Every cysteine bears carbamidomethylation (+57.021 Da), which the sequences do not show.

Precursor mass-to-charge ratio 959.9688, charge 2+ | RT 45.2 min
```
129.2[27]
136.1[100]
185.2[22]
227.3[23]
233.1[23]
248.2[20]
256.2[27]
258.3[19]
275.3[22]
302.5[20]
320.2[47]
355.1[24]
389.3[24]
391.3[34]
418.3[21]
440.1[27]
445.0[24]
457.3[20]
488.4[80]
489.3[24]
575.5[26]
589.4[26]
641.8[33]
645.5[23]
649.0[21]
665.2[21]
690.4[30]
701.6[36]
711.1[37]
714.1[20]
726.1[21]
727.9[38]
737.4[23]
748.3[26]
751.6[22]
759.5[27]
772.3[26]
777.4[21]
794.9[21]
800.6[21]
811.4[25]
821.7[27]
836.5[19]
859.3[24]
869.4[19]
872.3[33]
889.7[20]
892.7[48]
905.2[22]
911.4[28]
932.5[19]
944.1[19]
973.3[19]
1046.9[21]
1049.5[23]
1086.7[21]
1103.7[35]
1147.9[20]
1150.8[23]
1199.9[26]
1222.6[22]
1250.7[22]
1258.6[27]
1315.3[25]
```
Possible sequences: {"GVYAYDFGDTAGLTPLMK": "fairly confident"}
Mods: none
Molecular formula: C88H131N19O27S
Calculated monoisotopic mass: 1917.9183 Da
Error: +2.5 ppm
Order taken from the database: G1-Y3, A4-D6, G8-A11, G12-L13, P15-K18
Matched peaks: {"129.2": "a2 or y1-18", "136.1": "Imm-Y", "320.2": "b3", "391.3": "y3 or b4", "488.4": "y4", "489.3": "y4+i", "589.4": "y5", "759.5": "y7", "800.6": "y15^2", "1103.7": "y11", "1250.7": "y12"}

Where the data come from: The sample material stems from Arabidopsis thaliana. Recorded for this sample: treatment: mock; material: seedlings; time: 2 h treatment; extract: anti-GFP immunoprecipitate, MAKR5 gel band 60-100 kDa. Cleaved with trypsin. What were the spectra measured on? Orbitrap Fusion. Low-resolution MS/MS; allow 0.5 m/z on fragment masses.